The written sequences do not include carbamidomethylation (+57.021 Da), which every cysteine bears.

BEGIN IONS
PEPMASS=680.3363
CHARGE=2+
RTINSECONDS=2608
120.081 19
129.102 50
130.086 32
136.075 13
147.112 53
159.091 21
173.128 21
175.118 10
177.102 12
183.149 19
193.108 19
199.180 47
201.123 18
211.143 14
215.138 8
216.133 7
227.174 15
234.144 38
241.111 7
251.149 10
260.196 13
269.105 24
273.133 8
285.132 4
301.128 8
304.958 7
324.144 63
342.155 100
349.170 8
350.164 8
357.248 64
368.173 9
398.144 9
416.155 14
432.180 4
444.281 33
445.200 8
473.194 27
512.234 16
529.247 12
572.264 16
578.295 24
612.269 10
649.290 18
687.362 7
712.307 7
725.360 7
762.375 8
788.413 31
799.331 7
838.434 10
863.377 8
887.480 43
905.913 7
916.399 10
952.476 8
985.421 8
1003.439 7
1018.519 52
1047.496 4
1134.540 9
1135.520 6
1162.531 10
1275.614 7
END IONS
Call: GFHMVTNESPLK (0.99)
Modified residues: none | Elemental formula: C60H94N16O18S | Monoisotopic mass: 1358.6653 Da | Share of listed intensity explained: 66% | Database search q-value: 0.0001 | Protein's organism: Mus musculus | Stretches of unproven order: G1-F2, N7-E8
Fragment matches: 342.155 b3, 357.248 y3, 324.144 b3-H2O, 147.112 y1, 1018.519 y9, 129.102 y1-H2O, 887.480 y8, 444.281 y4, 130.086 y1-NH3, 788.413 y7, 473.194 b4, 578.295 y10(2+), 269.105 HM internal, 173.128 VT-CO internal, 183.149 PL-CO internal, 120.081 Imm-F, 201.123 VT internal, 572.264 b5, 211.143 PL internal, 260.196 y2, 177.102 a2, 916.399 b8, 368.173 HMV internal, 445.200 a4, 985.421 b9-H2O, 241.111 HM-CO internal, 687.362 y6, 285.132 FH internal

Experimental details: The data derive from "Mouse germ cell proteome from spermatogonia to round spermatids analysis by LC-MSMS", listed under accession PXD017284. Sample organism: Mus musculus. Sample details: material: male germ cells; fraction: fraction 3. The digest was prepared with trypsin. Fragment spectra were generated by HCD and measured on Q Exactive HF.